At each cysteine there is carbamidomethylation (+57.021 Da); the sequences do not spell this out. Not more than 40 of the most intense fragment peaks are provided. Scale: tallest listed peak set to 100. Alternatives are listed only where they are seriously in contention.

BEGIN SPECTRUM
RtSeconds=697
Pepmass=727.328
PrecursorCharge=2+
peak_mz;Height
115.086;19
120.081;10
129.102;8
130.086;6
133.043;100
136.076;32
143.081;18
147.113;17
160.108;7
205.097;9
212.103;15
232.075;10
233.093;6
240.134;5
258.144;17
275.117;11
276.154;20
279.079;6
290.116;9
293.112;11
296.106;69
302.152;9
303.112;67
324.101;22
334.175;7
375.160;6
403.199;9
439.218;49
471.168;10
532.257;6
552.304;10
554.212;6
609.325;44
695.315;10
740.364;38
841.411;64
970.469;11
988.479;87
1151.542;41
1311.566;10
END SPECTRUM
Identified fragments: 115.086 = a2, 120.081 = imm F, 129.102 = y1-H2O, 130.086 = y1-NH3, 133.043 = imm C(cam), 136.076 = imm Y, 143.081 = b2, 147.113 = y1, 232.075 = int. AC, 258.144 = y2-H2O, 275.117 = a3, 276.154 = y2, 290.116 = int. TMG, 293.112 = int. YE, 296.106 = int. CY-CO, 302.152 = int. MGL, 303.112 = b3, 324.101 = int. CY, 334.175 = int. GLY, 403.199 = int. TMGL, 439.218 = y3, 471.168 = int. CYF, 552.304 = y4, 609.325 = y5, 740.364 = y6, 841.411 = y7, 970.469 = y8-H2O, 988.479 = y8, 1151.542 = y9, 1311.566 = y10
Call: AACYFTMGLYEK, probability 99%
Molecular formula: C66H96N14O19S2
Calculated monoisotopic mass: 1452.6418 Da
Share of listed intensity explained: 92%
Backbone bonds with an ion: 10 of 11
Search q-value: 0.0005
Precursor neutral mass: 1452.641 Da

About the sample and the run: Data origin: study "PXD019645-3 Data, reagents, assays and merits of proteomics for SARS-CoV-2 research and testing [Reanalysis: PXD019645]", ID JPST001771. The study provides deep proteomes of cell line models used in SARS-CoV-2 research (Calu-3, Caco-2, ACE2-transfected A549, Vero E6) and follows proteome changes upon SARS-CoV-2 infection of Vero E6 cells. It also builds spectral libraries for DIA and PRM assays of viral proteins. Sample conditions: material: cells. The digest was prepared with trypsin. Acquired on Orbitrap Fusion Lumos.